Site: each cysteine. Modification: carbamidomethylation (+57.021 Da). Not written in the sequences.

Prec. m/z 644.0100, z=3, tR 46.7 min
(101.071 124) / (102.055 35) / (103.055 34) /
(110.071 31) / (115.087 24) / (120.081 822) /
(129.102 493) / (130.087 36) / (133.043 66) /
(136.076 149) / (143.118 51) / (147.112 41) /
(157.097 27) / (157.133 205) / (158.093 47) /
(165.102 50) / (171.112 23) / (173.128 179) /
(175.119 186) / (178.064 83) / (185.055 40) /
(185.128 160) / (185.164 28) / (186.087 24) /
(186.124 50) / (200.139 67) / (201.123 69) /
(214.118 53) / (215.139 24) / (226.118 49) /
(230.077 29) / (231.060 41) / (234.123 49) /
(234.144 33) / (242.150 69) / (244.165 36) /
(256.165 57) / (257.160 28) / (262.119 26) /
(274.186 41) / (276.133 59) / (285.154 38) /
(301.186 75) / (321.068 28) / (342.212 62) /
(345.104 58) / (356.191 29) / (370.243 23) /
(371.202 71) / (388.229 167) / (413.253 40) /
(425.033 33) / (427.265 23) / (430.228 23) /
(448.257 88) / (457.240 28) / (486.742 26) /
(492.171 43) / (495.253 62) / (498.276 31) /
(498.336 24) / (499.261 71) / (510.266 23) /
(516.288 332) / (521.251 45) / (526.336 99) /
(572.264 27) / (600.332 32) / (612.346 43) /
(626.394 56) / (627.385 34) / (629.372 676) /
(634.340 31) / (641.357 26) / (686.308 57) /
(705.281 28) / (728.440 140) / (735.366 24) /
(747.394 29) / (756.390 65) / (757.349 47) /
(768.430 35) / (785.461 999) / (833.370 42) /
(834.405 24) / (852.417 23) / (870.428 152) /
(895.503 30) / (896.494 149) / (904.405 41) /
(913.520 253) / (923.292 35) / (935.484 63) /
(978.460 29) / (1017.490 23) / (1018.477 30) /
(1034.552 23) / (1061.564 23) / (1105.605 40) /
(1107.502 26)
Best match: IAKGGVN[Deamidated]DNFQGVLQNVR (0.98)
Modifications: deamidation on N7
Chemical formula: C83H136N26O27
Precursor error: +0.7 ppm
From protein: Thrombospondin-1 (THBS1, P07996)
Observed mass: 1929.008 Da
Identified fragments: y7 = 785.461, imm(F) = 120.081, y5 = 629.372, GV-CO internal = 129.102, y4 = 516.288, y8 = 913.520, a2 = 157.133, y1 = 175.119, y3 = 388.229, b2 = 185.128, b9 = 870.428, y8-NH3 = 896.494, y6 = 728.440, imm(Q) = 101.071, b6 = 526.336, y3-NH3 = 371.202, y4-NH3 = 499.261, LQ internal = 242.150, AK internal = 200.139, b8 = 756.390, KGGV internal = 342.212, FQ internal = 276.133, N[Deamidated]DN internal = 345.104, NV internal = 214.118, KG internal = 186.124, NF-CO internal = 234.123, y1-NH3 = 158.093, y5-NH3 = 612.346, N[Deamidated]DNF internal = 492.171, y2 = 274.186, N[Deamidated]D internal = 231.060, QGV internal = 285.154, y7-NH3 = 768.430, y4-H2O = 498.276, LQN internal = 356.191, DN internal = 230.077, y2-NH3 = 257.160, GV internal = 157.097, b7 = 641.357, NF internal = 262.119, a6 = 498.336, QG internal = 186.087, b9-H2O = 852.417, b5 = 427.265, b10 = 1017.490, b4 = 370.243

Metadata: Biological source: Homo sapiens. Experimental condition: strain: HUVEC (primary human umbilical vein endothelial cells); material: cell culture supernatant (secretome); treatment: interleukin-1 beta; method: shotgun LC-MS/MS, Q Exactive. Protease used: trypsin. The peptide ions were fragmented by HCD.